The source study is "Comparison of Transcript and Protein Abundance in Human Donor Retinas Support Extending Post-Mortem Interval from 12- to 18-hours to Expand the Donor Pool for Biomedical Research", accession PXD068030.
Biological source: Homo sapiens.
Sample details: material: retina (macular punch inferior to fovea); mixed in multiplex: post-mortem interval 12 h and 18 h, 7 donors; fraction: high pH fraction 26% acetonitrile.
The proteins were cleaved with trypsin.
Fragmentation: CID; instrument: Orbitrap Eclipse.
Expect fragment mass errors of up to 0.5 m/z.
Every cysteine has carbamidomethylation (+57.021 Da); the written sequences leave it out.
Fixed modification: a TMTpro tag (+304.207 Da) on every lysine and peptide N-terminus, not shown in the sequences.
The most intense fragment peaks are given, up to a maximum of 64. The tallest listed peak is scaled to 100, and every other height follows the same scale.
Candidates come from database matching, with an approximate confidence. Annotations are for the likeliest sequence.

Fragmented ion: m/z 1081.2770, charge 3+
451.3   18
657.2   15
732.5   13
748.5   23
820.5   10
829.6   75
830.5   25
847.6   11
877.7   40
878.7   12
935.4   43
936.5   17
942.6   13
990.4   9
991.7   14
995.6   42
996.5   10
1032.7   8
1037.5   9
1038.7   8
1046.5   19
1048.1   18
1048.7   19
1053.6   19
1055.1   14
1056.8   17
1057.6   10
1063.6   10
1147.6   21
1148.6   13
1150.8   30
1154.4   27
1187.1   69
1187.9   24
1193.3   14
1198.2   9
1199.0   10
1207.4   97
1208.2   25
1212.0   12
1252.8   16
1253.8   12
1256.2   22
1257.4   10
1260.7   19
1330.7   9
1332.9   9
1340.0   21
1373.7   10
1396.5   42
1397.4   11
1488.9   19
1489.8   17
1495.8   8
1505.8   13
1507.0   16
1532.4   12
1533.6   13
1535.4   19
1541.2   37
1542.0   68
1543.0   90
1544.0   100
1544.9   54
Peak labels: 451.3 (y1), 732.5 (y4), 748.5 (y11^2+), 820.5 (b5), 829.6 (y5), 830.5 (y5 13C), 877.7 (y13^2+), 935.4 (b6 or y14^2+), 942.6 (y6), 991.7 (y15^2+), 995.6 (b15^2+), 1048.1 (y16^2+), 1056.8 (y7), 1057.6 (y7 13C), 1147.6 (b8), 1148.6 (b8 13C), 1150.8 (b18^2+), 1154.4 (y18^2+), 1198.2 (b19-18^2+), 1207.4 (b19^2+), 1212.0 (y19^2+), 1252.8 (y9), 1253.8 (y9 13C), 1260.7 (b9), 1330.7 (b22-18^2+), 1332.9 (y21^2+), 1340.0 (b22^2+), 1373.7 (b10), 1396.5 (b23^2+), 1488.9 (b11), 1489.8 (b11 13C), 1495.8 (y11)
Suggested sequence: GSEIEDLVLLDEESRPVNLPPALK (almost certain, 99%)
PTMs: only the fixed ones | Formula: C132[13C]14H243N31[15N]4O46 | Precursor mass error: -0.3 ppm | Cleavages seen: 15 of 23 | Protein match: CDKN2A-interacting protein (CDKN2AIP, Q9NXV6) | Taxon: Homo sapiens